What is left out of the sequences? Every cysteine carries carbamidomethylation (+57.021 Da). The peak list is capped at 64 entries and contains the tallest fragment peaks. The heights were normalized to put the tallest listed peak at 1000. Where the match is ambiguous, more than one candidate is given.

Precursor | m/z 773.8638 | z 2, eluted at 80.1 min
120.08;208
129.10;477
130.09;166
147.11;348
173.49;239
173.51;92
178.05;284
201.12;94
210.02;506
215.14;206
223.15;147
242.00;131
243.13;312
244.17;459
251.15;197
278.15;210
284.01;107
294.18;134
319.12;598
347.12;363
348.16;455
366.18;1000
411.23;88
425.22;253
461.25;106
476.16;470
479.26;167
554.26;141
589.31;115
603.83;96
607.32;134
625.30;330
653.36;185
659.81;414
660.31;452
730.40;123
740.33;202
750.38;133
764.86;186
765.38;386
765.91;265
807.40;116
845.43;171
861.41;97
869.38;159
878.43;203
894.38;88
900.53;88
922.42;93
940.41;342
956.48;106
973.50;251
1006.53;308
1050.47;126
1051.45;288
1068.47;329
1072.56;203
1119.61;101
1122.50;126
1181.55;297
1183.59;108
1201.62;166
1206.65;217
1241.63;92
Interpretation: EVHIQAEN(deam)AEFMK
Confidence: almost certain
Alternatives: none close
Modifications: deamidation on N8
Mass error: -0.2 ppm
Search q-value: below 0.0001
Protein match: Heme oxygenase 1 (Hmox1, P14901)
Residues: 23-35
Taxon: Mus musculus
Order not fixed by the main ion series: E1-V2
Fragment matches: 147.11 -> y1+, 278.15 -> y2+, 425.22 -> y3+, 554.26 -> y4+, 625.30 -> y5+, 740.33 -> y6+, 869.38 -> y7+, 940.41 -> y8+, 1068.47 -> y9+, 1181.55 -> y10+, 659.81 -> y11++, 366.18 -> b3+, 479.26 -> b4+, 607.32 -> b5+, 807.40 -> b7+, 922.42 -> b8+, 1122.50 -> b10+, 129.10 -> y1-H2O+, 130.09 -> y1-NH3+, 1050.47 -> y9-H2O+, 1051.45 -> y9-NH3+, 348.16 -> b3-H2O+, 461.25 -> b4-H2O+, 589.31 -> b5-H2O+, 201.12 -> a2+, 764.86 -> precursor-H2O++, 223.15 -> int. HI-CO, 251.15 -> int. HI, 120.08 -> immonium F, 660.31 -> y11++ isotope

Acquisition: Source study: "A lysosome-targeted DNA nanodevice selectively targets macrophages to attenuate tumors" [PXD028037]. Sample from Mus musculus. The peptides result from digestion with trypsin. MS instrument: Orbitrap Fusion Lumos | fragmentation: HCD.